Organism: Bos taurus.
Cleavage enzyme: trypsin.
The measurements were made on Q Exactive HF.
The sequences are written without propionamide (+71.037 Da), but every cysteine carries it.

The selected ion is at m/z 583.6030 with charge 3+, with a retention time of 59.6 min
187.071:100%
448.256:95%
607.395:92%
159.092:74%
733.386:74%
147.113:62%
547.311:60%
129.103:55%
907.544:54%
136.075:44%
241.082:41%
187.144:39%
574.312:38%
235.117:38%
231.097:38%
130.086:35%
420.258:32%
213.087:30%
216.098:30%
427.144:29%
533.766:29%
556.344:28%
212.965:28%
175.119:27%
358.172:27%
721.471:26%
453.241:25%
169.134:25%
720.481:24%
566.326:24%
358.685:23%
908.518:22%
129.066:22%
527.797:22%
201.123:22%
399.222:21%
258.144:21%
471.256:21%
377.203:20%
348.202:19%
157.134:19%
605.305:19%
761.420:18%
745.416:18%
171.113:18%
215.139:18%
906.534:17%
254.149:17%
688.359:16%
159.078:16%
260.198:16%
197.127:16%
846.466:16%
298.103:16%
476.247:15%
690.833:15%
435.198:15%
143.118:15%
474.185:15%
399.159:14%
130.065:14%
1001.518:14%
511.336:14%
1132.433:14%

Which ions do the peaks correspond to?
147.113 is y1 +K | 377.203 is y3 +TE | 547.311 is y5 +GL | 733.386 is y6 +W | 846.466 is y7 +L | 216.098 is b2 +SQ | 474.185 is b4 +EE | 129.103 is y1-H2O | 130.086 is y1-NH3 | 258.144 is y2-H2O | 358.685 is y6-NH3^2+ | 159.092 is immonium W

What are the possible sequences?
SQEEDEGQLWGLTEK
Match confidence: 99%

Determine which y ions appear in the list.
y1, y3, y5, y6 and y7.

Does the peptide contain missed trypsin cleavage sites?
It has none.

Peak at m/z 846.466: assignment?
m/z 846.466: y7, the last 7 residues (LWGLTEK), charge 1+.

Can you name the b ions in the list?
b2 and b4.